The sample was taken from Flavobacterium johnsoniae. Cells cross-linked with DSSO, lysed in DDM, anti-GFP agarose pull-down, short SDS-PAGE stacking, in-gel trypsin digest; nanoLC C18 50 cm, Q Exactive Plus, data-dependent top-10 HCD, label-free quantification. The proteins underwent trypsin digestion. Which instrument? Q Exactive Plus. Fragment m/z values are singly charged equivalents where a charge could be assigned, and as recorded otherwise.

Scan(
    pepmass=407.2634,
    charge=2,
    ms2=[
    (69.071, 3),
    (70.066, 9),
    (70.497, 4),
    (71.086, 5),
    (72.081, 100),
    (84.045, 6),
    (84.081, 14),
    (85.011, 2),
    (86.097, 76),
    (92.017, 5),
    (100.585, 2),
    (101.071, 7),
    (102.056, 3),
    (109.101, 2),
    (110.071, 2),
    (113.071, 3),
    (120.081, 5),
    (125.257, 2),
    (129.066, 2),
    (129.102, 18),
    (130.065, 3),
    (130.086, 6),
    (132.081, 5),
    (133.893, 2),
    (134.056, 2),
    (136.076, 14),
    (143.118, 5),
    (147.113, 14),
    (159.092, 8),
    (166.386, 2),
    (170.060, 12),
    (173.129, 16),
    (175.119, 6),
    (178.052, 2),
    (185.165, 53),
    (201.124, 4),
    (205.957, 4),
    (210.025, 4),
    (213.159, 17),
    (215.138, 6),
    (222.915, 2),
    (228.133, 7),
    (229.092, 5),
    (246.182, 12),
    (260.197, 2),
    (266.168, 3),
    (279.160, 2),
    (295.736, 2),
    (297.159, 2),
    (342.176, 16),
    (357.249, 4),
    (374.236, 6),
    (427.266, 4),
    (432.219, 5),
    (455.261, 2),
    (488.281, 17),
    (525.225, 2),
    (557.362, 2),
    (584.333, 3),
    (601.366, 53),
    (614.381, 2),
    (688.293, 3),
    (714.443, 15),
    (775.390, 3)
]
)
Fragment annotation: immonium V = 72.08, immonium K-NH3 = 84.08, immonium L/I = 86.10, y1-H2O = 129.10, y1-NH3 = 130.09, y1 = 147.11, a2 = 185.17, b2 = 213.16, int(IN) = 228.13, int(NN) = 229.09, y2 = 260.20, int(INN) = 342.18, y3 = 374.24, int(LINN) = 455.26, y4 = 488.28, y5 = 601.37, y6 = 714.44
Match: VLINNLK - near certain
PTMs: none
Precursor error: +0.3 ppm
Explained intensity: 67%
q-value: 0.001
Order not fixed by the main ion series: none